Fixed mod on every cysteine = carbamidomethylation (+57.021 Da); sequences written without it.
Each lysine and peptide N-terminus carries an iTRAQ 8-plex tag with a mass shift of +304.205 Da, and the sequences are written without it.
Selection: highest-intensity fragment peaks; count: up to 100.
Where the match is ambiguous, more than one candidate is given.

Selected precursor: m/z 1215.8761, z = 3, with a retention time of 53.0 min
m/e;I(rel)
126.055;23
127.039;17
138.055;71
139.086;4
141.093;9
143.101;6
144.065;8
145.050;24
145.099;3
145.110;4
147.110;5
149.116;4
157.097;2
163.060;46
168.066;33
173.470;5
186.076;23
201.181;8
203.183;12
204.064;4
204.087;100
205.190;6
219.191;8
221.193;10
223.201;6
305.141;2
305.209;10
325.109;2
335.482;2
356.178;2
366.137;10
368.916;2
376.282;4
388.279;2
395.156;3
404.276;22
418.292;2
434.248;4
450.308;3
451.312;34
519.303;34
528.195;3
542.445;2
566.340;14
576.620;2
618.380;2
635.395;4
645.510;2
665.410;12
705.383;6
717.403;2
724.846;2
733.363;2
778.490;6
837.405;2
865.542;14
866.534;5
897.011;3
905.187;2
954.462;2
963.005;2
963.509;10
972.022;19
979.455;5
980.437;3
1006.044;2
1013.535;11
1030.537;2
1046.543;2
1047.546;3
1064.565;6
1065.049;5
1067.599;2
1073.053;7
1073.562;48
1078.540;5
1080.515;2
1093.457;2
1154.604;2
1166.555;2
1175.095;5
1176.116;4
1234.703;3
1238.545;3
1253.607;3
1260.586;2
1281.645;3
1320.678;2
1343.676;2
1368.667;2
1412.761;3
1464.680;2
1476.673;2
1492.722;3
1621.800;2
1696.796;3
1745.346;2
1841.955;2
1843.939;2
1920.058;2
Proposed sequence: VDWCN[+1702.5813]VSLVDK, 0.90
PTMs: an N-glycan of composition HexNAc2Hex8 on N5
Elemental formula: C136[13C]14H245N23[15N]2O75S
Calculated mass: 3644.6257 Da
Bond coverage: 9 of 10
Neutral mass: 3644.606 Da
Stretches of unproven order: C4-N5
Fragment assignments:
451.312: y1
566.340: y2
665.410: y3
778.490: y4
404.276: b1
519.303: b2
705.383: b3
979.455: b5
1078.540: b6
1492.722: b10
376.282: a1
138.055: HexNAc fragment
144.065: HexNAc fragment
168.066: HexNAc-2H2O
186.076: HexNAc-H2O
204.087: HexNAc
366.137: HexHexNAc
528.195: Hex2HexNAc
972.022: Y0 2+
1073.562: Y1 2+
1175.095: Y2 2+
305.209: intact tag

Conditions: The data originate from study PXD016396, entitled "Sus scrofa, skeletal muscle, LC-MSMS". This one is from Sus scrofa domesticus. Sample conditions: run type: fraction series; strain: Duroc x Landrace x Large White crossbred; material: longissimus dorsi skeletal muscle; multiplexed diets: control (1.31% lysine), lysine deficiency (0.83% lysine), lysine rescue, pooled reference; fraction: 14. Protease used: trypsin. Data were collected with HCD fragmentation on Orbitrap Fusion.